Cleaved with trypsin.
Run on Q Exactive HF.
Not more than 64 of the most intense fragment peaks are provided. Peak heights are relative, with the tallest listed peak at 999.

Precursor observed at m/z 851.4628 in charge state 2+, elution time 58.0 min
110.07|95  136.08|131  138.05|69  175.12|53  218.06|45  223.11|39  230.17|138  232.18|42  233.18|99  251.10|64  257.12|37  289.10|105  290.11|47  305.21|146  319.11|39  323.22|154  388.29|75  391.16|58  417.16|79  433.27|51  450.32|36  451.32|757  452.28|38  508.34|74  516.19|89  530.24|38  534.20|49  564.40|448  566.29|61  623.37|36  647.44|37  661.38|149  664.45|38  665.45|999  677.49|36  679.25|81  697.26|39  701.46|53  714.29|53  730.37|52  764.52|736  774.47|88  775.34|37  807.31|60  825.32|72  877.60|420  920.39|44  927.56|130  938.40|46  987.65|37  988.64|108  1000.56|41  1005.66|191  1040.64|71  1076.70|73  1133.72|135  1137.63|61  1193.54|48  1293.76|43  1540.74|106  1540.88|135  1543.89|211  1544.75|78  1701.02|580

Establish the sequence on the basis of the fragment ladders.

The precursor ion (m/z 851.4628, charge 2+) has a neutral mass of 1700.911 Da.

y series | from C-terminus | start H2O + H+ (19.018):
y1 451.32: +432.30 = K(+304.21)
y2 564.40: +113.08 = L/I
y3 665.45: +101.05 = T
y4 764.52: +99.07 = V
y5 877.60: +113.08 = L/I
y6 1005.66: +128.06 = Q
y7 1076.70: +71.04 = A
y8 1133.72: +57.02 = G
y9 1293.76: +160.04 = C(+57.02)
Interval from the last y ion to the full peptide (MH+): 408.16 = unidentified residues

The b series is read from the N-terminus and starts from a proton (1.007):
b2 251.10: +250.09 = a gap (could be S + Y, in either order)
b 697.26: +446.16 = unidentified residues
b 825.32: +128.06 = Q
b 938.40: +113.08 = L/I

Between the cleavages of b 251.10 and y 1293.76, by the precursor mass: 158.07 = a gap (could be A + S, or G + T, in either order)

These singly charged ions give only part of the sequence: [250.09][158.07]C[Carbamidomethyl]GAQLVTLK[TMTpro]. L = Leu or Ile.

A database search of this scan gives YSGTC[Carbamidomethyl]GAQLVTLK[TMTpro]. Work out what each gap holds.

YS accounts for the 250.09 gap (calc. 250.095).
GT accounts for the 158.07 gap (calc. 158.069).
The whole peptide comes to 1700.909 Da, against 1700.911 measured.

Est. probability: 99%
Ion assignments: {"y1": 451.32, "y2": 564.40, "y3": 665.45, "y4": 764.52, "y5": 877.60, "y6": 1005.66, "y7": 1076.70, "y8": 1133.72, "y9": 1293.76, "b2": 251.10, "b7": 697.26, "b8": 825.32, "b9": 938.40, "y3-18": 647.44, "y6-18": 987.65, "y6-17": 988.64, "b3-18": 290.11, "b4-18": 391.16, "b7-18": 679.25, "b8-18": 807.31, "b9-18": 920.39, "a2": 223.11, "internal-C[Carbamidomethyl]G": 218.06, "internal-GAQ": 257.12, "internal-C[Carbamidomethyl]GA": 289.10, "internal-GTC[Carbamidomethyl]": 319.11, "internal-C[Carbamidomethyl]GAQ": 417.16, "immonium Y": 136.08, "cleaved tag": 305.21}